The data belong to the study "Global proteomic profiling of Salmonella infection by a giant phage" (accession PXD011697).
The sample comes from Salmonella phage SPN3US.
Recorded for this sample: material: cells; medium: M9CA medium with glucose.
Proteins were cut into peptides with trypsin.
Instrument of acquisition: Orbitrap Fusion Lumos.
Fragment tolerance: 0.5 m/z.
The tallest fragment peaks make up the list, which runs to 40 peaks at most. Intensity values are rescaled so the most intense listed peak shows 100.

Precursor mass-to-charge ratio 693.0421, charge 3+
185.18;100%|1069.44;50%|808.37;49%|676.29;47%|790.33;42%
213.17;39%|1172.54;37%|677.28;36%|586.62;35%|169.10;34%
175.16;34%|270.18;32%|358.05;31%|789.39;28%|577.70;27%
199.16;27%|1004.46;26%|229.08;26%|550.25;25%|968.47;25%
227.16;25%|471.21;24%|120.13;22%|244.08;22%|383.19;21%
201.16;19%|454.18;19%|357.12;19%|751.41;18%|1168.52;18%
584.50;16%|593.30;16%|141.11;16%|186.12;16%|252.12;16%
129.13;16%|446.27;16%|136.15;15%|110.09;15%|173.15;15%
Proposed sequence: VLNNEIILVTC[Carbamidomethyl]GSAFK[Carbamidomethyl]NK
Conf.: 0.40
Lower-ranked matches: other, 0.60
Labelled peaks: 446.27 y3, 593.30 y4, 751.41 y6, 808.37 y7, 968.47 y8, 1069.44 y9, 1168.52 y10, 213.17 b2, 129.13 y1-H2O, 244.08 y2-NH3, 185.18 a2, 584.50 y15+++ or y10++, 120.13 F immonium